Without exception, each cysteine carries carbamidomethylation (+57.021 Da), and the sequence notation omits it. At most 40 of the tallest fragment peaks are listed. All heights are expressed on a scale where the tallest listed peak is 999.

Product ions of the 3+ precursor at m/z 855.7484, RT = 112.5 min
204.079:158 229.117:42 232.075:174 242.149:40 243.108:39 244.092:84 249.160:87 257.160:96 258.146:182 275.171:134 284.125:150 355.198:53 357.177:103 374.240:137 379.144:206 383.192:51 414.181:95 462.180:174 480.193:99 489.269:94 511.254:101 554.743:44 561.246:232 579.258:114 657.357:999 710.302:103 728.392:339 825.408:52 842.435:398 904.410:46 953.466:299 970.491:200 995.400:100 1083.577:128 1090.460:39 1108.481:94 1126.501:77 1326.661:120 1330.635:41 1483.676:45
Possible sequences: {"CAFTVMTDSLLDQLQNAPADVQK": 0.99}
Modified residues: only the fixed ones; Calculated mass: 2564.2251 Da; Mass error: -0.7 ppm; Share of listed intensity explained: 92%; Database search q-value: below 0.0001; Protein: Isochorismatase (dhbB, P45743); Residues: 197-219; Protein's organism: Bacillus subtilis; Measured neutral mass: 2564.223 Da
Assigned peaks: a2 (204.079), internal-LD (229.117), b2 (232.075), internal-QL (242.149), internal-QN (243.108), internal-DQ (244.092), y2-H2O (257.160), y2-NH3 (258.146), y2 (275.171), internal-PAD (284.125), internal-LDQ (357.177), y3 (374.240), b3 (379.144), internal-PADV (383.192), b4-H2O (462.180), b4 (480.193), y4 (489.269), internal-PADVQ (511.254), b5-H2O (561.246), b5 (579.258), y6 (657.357), b6 (710.302), y7 (728.392), y8-NH3 (825.408), y8 (842.435), y9-NH3 (953.466), y9 (970.491), b9-H2O (995.400), y10 (1083.577), b10-H2O (1108.481), b10 (1126.501), y12 (1326.661)

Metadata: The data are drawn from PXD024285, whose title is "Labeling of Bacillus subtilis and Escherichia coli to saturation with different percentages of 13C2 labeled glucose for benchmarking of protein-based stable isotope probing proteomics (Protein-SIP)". Species listed for the study: Escherichia coli and Bacillus subtilis subsp. subtilis 6051-HGW. Experimental condition: strain: ATCC 6051; material: cells; medium: Bacillus minimal medium with glucose; treatment: glucose-2-13C labeling; dose: 0% 13C2 glucose (natural abundance). enzyme=trypsin. Spectra were recorded on Q Exactive Plus using HCD fragmentation.